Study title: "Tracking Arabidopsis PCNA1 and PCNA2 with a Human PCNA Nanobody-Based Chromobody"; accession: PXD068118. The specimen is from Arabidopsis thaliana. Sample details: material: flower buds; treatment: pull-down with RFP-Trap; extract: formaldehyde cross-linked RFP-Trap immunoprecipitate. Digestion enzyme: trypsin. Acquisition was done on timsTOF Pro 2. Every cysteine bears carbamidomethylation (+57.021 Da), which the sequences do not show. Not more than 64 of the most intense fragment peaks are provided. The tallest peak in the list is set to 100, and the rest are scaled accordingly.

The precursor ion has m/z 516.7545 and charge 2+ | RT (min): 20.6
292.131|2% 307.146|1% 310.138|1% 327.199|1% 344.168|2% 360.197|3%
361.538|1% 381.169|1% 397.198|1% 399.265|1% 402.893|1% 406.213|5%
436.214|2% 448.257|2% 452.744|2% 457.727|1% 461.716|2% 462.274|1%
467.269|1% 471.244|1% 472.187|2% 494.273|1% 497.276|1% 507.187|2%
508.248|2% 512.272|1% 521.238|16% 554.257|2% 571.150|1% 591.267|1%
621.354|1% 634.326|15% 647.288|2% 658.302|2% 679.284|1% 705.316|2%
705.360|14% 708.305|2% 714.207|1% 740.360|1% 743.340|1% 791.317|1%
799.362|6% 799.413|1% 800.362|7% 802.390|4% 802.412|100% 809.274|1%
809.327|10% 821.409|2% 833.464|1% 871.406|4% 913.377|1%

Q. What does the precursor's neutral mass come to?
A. Neutral mass: 1031.494 Da; formula: (m/z − 1.00728) × 2.

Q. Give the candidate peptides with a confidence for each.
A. {"ETPAIDVCK": 0.99}

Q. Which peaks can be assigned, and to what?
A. 802.412 -> y7, 521.238 -> y4, 634.326 -> y5, 705.360 -> y6, 406.213 -> y3, 508.248 -> precursor-NH3^2, 310.138 -> b3-H2O, 512.272 -> b5, 307.146 -> y2

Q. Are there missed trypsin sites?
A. No.